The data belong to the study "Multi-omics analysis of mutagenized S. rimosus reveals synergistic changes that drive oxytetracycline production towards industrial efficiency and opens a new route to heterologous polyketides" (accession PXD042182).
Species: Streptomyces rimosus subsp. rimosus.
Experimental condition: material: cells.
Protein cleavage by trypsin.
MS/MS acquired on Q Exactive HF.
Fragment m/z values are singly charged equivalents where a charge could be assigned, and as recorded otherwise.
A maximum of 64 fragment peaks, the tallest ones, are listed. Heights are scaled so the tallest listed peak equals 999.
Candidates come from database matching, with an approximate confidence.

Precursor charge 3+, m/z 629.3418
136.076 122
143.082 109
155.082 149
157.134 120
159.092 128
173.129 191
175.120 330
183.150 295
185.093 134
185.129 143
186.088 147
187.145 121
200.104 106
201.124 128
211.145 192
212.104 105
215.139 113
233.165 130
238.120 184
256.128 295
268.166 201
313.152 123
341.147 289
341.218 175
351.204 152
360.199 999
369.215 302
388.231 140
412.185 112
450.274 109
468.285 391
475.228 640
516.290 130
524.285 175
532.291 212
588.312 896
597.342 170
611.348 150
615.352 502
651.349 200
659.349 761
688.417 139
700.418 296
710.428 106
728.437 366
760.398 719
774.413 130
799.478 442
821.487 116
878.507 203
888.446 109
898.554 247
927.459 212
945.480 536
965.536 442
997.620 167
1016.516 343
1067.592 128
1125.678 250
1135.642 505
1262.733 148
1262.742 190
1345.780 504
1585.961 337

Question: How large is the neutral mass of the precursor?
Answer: Mass (neutral) 1885.004 Da, computed as (m/z − 1.00728) × 3.

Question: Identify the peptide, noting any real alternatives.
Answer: AAPGTIVFLAGQTALDGAGR
Probability: 0.98

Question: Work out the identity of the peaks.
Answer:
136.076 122 ?
143.082 109 b_2
155.082 149 ?
157.134 120 ?
159.092 128 ?
173.129 191 ?
175.120 330 y_1
183.150 295 ?
185.093 134 ?
185.129 143 ?
186.088 147 int. GAG
187.145 121 ?
200.104 106 ?
201.124 128 ?
211.145 192 ?
212.104 105 ?
215.139 113 ?
233.165 130 ?
238.120 184 y_5++
256.128 295 int. PGT
268.166 201 ?
313.152 123 ?
341.147 289 ?
341.218 175 ?
351.204 152 ?
360.199 999 y_4
369.215 302 int. PGTI
388.231 140 ?
412.185 112 ?
450.274 109 ?
468.285 391 int. PGTIV
475.228 640 y_5
516.290 130 ?
524.285 175 ?
532.291 212 ?
588.312 896 y_6
597.342 170 ?
611.348 150 ?
615.352 502 int. PGTIVF
651.349 200 ?
659.349 761 y_7
688.417 139 ?
700.418 296 ?
710.428 106 ?
728.437 366 ?
760.398 719 y_8
774.413 130 ?
799.478 442 ?
821.487 116 ?
878.507 203 ?
888.446 109 ?
898.554 247 ?
927.459 212 ?
945.480 536 y_10
965.536 442 ?
997.620 167 ?
1016.516 343 y_11
1067.592 128 ?
1125.678 250 ?
1135.642 505 ?
1262.733 148 ?
1262.742 190 ?
1345.780 504 ?
1585.961 337 ?

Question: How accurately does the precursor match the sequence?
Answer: Taking 629.3425 as the calculated m/z, the error equals -1.2 ppm.

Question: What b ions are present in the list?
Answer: b2.

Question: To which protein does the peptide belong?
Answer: Enamine/imine deaminase (yabJ3, A0ABY3Z282), residues 30 to 49.